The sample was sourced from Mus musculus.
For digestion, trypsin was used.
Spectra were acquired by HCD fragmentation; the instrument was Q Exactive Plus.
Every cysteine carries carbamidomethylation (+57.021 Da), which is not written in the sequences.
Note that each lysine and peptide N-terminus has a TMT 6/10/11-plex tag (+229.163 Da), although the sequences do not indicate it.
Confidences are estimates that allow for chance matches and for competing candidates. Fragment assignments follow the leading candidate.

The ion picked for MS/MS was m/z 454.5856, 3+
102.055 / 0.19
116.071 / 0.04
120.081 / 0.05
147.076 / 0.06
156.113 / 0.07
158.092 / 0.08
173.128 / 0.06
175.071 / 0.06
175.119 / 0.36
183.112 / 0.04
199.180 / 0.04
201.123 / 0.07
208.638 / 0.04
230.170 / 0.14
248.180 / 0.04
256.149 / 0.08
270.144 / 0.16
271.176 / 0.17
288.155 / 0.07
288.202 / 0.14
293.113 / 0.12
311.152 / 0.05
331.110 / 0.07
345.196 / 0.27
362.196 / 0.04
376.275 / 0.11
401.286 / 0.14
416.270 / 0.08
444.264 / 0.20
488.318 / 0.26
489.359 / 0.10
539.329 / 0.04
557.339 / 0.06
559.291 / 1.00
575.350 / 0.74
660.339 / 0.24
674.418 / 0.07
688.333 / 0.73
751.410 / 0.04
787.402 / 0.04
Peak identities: {"b3": 559.291, "y5": 575.350, "b4": 688.333, "y1": 175.119, "b1": 345.196, "y4": 488.318, "a4": 660.339, "b2": 444.264, "imm. E": 102.055, "y2-NH3": 271.176, "int. SSL-H2O": 270.144, "y3": 401.286, "cleaved tag": 230.170, "y2": 288.202, "a2": 416.270, "y1-NH3": 158.092, "int. SSL": 288.155, "int. SL": 201.123, "y6": 674.418, "int. SL-CO": 173.128, "int. SS": 175.071, "int. SS-CO": 147.076, "y5-H2O": 557.339, "b5": 787.402, "int. SL-H2O": 183.112}
Sequence: DVDEVSSLLR [confident]
Molecular formula: C55[13C]4H101N14[15N]O21; Monoisotopic mass: 1360.7401 Da; Mass error: -3.8 ppm; Precursor neutral mass: 1360.735 Da; Stretches of unproven order: none